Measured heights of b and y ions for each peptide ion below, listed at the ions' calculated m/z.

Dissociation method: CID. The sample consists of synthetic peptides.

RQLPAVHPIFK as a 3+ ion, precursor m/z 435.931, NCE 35
908.5353 / 3 [y8+]; 811.4825 / 3 [y7+]; 802.4683 / 13 [b7+]; 740.4454 / 5 [y6+]; 665.4093 / 87 [b6+]; 641.3770 / 17 [y5+]; 580.3404 / 72 [b10++]; 575.3426 / 1 [y10++]; 566.3409 / 55 [b5+]; 511.3133 / 1 [y9++];
506.8062 / 35 [b9++]; 504.3181 / 100 [y4+]; 495.3038 / 3 [b4+]; 454.7713 / 6 [y8++]; 450.2641 / 6 [b8++]; 407.2653 / 6 [y3+]; 401.7378 / 77 [b7++]; 398.2510 / 20 [b3+]; 370.7263 / 7 [y6++]; 333.2083 / 2 [b6++];
321.1921 / 38 [y5++]; 294.1812 / 18 [y2+]; 285.1670 / 3 [b2+]; 283.6741 / 2 [b5++]; 252.6627 / 6 [y4++]; 248.1555 / 3 [b4++]; 199.6292 / 1 [b3++]; 147.1128 / 6 [y1+]

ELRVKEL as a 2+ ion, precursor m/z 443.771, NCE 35
757.4930 / 4 [y6+]; 755.4410 / 13 [b6+]; 644.4090 / 10 [y5+]; 626.3984 / 56 [b5+]; 498.3035 / 9 [b4+]; 488.3079 / 5 [y4+]; 399.2350 / 12 [b3+]; 389.2395 / 6 [y3+]; 379.2502 / 71 [y6++]; 378.2242 / 100 [b6++];
322.7081 / 3 [y5++]; 313.7029 / 8 [b5++]; 261.1445 / 5 [y2+]; 244.6576 / 5 [y4++]; 243.1339 / 46 [b2+]; 132.1019 / 4 [y1+]

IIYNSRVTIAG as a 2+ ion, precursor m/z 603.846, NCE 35
1093.6000 / 2 [y10+]; 1060.6150 / 32 [b9+]; 980.5160 / 56 [y9+]; 947.5309 / 40 [b8+]; 846.4832 / 16 [b7+]; 817.4526 / 14 [y8+]; 747.4148 / 10 [b6+]; 703.4097 / 10 [y7+]; 616.3777 / 4 [y6+]; 591.3137 / 4 [b5+];
566.3297 / 100 [b10++]; 547.3036 / 47 [y10++]; 530.8111 / 84 [b9++]; 504.2816 / 6 [b4+]; 490.7616 / 24 [y9++]; 474.2691 / 20 [b8++]; 460.2766 / 6 [y5+]; 423.7452 / 2 [b7++]; 409.2299 / 2 [y8++]; 390.2387 / 4 [b3+];
374.2110 / 1 [b6++]; 361.2082 / 4 [y4+]; 352.2085 / 1 [y7++]; 260.1605 / 7 [y3+]; 227.1754 / 14 [b2+]

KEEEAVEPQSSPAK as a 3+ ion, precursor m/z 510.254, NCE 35
843.4207 / 5 [y8+]; 815.3781 / 54 [b7+]; 714.3781 / 40 [y7+]; 691.8253 / 1 [b13++]; 686.3356 / 24 [b6+]; 617.3253 / 2 [y6+]; 587.2672 / 18 [b5+]; 564.2644 / 2 [b10++]; 516.2300 / 1 [b4+]; 489.2667 / 9 [y5+];
471.7482 / 2 [y9++]; 422.2140 / 14 [y8++]; 408.1927 / 32 [b7++]; 402.2347 / 3 [y4+]; 357.6927 / 100 [y7++]; 343.6714 / 13 [b6++]; 315.2027 / 2 [y3+]

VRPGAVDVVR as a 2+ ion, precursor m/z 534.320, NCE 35
893.5203 / 22 [b9+]; 812.4625 / 100 [y8+]; 794.4519 / 17 [b8+]; 715.4097 / 7 [y7+]; 695.3835 / 93 [b7+]; 658.3882 / 3 [y6+]; 587.3511 / 3 [y5+]; 580.3566 / 3 [b6+]; 488.2827 / 4 [y4+]; 484.7854 / 4 [y9++];
481.2881 / 2 [b5+]; 406.7349 / 21 [y8++]; 397.7296 / 4 [b8++]; 373.2558 / 75 [y3+]; 348.1954 / 1 [b7++]; 274.1874 / 2 [y2+]; 256.1768 / 22 [b2+]; 175.1190 / 13 [y1+]

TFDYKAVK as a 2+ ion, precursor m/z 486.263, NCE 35
870.4720 / 3 [y7+]; 825.4141 / 14 [b7+]; 726.3457 / 3 [b6+]; 723.4036 / 100 [y6+]; 655.3086 / 1 [b5+]; 608.3766 / 18 [y5+]; 527.2136 / 2 [b4+]; 445.3133 / 4 [y4+]; 435.7396 / 14 [y7++]; 364.1503 / 11 [b3+];
362.2054 / 7 [y6++]; 317.2183 / 5 [y3+]; 249.1234 / 19 [b2+]; 246.1812 / 1 [y2+]; 147.1128 / 2 [y1+]

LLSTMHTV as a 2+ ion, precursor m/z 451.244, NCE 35
788.3971 / 3 [y7+]; 784.4022 / 3 [b7+]; 683.3545 / 1 [b6+]; 675.3130 / 100 [y6+]; 588.2810 / 6 [y5+]; 487.2333 / 3 [y4+]; 415.2551 / 1 [b4+]; 392.7047 / 5 [b7++]; 356.1928 / 2 [y3+]; 338.1602 / 2 [y6++];
314.2074 / 4 [b3+]; 227.1754 / 38 [b2+]; 219.1339 / 3 [y2+]

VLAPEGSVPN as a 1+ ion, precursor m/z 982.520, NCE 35
850.4669 / 2 [b9+]; 770.3679 / 6 [y8+]; 753.4141 / 100 [b8+]; 699.3308 / 18 [y7+]; 654.3457 / 7 [b7+]; 567.3137 / 1 [b6+]; 510.2922 / 1 [b5+]; 381.2496 / 5 [b4+]; 284.1969 / 4 [b3+]

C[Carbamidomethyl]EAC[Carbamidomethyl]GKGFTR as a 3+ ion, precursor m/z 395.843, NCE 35
578.1697 / 1 [b5+]; 513.2453 / 21 [y9++]; 480.2565 / 17 [y4+]; 448.7240 / 100 [y8++]; 423.2350 / 2 [y3+]; 413.2054 / 18 [y7++]; 382.1467 / 96 [b7++]; 361.1176 / 4 [b3+]; 353.6360 / 9 [b6++]; 333.1901 / 13 [y6++];
304.6794 / 1 [y5++]; 290.0805 / 8 [b2+]; 276.1666 / 3 [y2+]; 175.1190 / 1 [y1+]

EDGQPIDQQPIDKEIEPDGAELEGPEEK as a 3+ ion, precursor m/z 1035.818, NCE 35
1835.8657 / 6 [b16+]; 1706.8231 / 3 [b15+]; 1593.7391 / 1 [b14+]; 1512.7064 / 5 [y14+]; 1480.1700 / 2 [b27++]; 1464.6965 / 2 [b13+]; 1431.1880 / 2 [y26++]; 1415.6487 / 11 [b26++]; 1402.6772 / 3 [y25++]; 1399.6223 / 26 [y13+];
1338.6479 / 100 [y24++]; 1336.6016 / 3 [b12+]; 1302.6011 / 6 [b24++]; 1290.1216 / 4 [y23++]; 1274.0903 / 11 [b23++]; 1270.5797 / 84 [y12+]; 1233.5796 / 23 [y22++]; 1221.5746 / 3 [b11+]; 1209.5690 / 10 [b22++]; 1176.0660 / 5 [y21++];
1173.5270 / 5 [y11+]; 1153.0270 / 8 [b21++]; 1112.0367 / 5 [y20++]; 1108.4906 / 2 [b10+]; 1088.5056 / 4 [b20++]; 1058.5000 / 16 [y10+]; 1048.0074 / 13 [y19++]; 1024.4763 / 5 [b18++]; 1011.4378 / 11 [b9+]; 1001.4786 / 5 [y9+];
999.4811 / 2 [y18++]; 966.9629 / 2 [b17++]; 942.9391 / 4 [y17++]; 930.4415 / 12 [y8+]; 918.4365 / 39 [b16++]; 885.4256 / 5 [y16++]; 883.3792 / 4 [b8+]; 853.9152 / 18 [b15++]; 801.3989 / 10 [y7+]; 797.3732 / 3 [b14++];
756.8569 / 3 [y14++]; 755.3206 / 4 [b7+]; 732.8519 / 2 [b13++]; 700.3148 / 4 [y13++]; 688.3148 / 9 [y6+]; 640.2937 / 4 [b6+]; 635.7935 / 15 [y12++]; 559.2722 / 17 [y5+]; 502.2508 / 3 [y4+]; 430.1569 / 4 [b4+]

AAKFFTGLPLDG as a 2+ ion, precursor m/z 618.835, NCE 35
1094.5880 / 2 [y10+]; 1046.6033 / 6 [b10+]; 966.4931 / 9 [y9+]; 836.4665 / 100 [b8+]; 819.4247 / 4 [y8+]; 723.3824 / 4 [b7+]; 672.3563 / 12 [y7+]; 666.3610 / 16 [b6+]; 583.3162 / 4 [y11++]; 581.3188 / 34 [b11++];
571.3086 / 11 [y6+]; 565.3133 / 14 [b5+]; 547.7977 / 5 [y10++]; 523.8053 / 4 [b10++]; 514.2871 / 4 [y5+]; 467.2633 / 1 [b9++]; 418.2449 / 2 [b4+]; 401.2031 / 86 [y4+]; 271.1765 / 1 [b3+]; 191.0663 / 1 [y2+]